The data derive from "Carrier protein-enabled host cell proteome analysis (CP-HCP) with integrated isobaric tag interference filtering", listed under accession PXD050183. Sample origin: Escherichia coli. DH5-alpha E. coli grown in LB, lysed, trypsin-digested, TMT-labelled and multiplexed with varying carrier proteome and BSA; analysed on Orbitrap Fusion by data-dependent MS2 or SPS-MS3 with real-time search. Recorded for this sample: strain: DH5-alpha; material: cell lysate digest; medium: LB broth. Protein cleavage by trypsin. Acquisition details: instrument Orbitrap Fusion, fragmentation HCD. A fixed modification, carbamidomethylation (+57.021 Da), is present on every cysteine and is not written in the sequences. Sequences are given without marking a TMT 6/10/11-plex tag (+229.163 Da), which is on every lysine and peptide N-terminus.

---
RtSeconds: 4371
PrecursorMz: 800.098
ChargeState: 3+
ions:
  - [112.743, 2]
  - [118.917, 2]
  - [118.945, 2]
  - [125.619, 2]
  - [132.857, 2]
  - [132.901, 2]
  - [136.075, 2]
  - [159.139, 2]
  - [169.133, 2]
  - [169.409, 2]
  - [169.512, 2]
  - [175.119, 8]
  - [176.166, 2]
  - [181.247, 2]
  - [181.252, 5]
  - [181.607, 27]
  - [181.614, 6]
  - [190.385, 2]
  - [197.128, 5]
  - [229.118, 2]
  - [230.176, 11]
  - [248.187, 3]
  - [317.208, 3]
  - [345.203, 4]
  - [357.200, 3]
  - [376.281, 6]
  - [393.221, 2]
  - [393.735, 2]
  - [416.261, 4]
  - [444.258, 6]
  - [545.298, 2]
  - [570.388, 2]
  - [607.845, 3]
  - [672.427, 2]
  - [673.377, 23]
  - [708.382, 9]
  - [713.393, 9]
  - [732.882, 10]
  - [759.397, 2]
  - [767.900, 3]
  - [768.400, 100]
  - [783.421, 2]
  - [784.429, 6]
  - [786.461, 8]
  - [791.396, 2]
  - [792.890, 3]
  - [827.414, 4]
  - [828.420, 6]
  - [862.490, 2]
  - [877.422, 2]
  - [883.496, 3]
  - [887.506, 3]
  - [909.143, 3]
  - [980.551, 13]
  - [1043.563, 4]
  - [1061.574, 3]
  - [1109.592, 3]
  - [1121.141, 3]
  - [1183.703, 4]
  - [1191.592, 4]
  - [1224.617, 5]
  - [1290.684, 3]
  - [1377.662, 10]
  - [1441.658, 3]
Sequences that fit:
1. GGTIDITSSIDEPVAPAEGIAR (0.99)
Mods: only the fixed ones
Molecular formula: C100[13C]4H173N26[15N]O37
Matched intensity: 25%
Backbone bonds with an ion: 13 of 21
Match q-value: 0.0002
Source protein: Isoaspartyl dipeptidase (iadA, P39377)
Location: 248-269
Protein's organism: Escherichia coli
Assigned peaks: 175.119 y1; 357.200 y7²⁺; 416.261 y4; 545.298 y5; 673.377 b5; 713.393 y7; 784.429 y8; 786.461 b6; 883.496 y9; 887.506 b7; 980.551 y10; 1043.563 b9-H2O; 1061.574 b9; 1109.592 y11; 1224.617 y12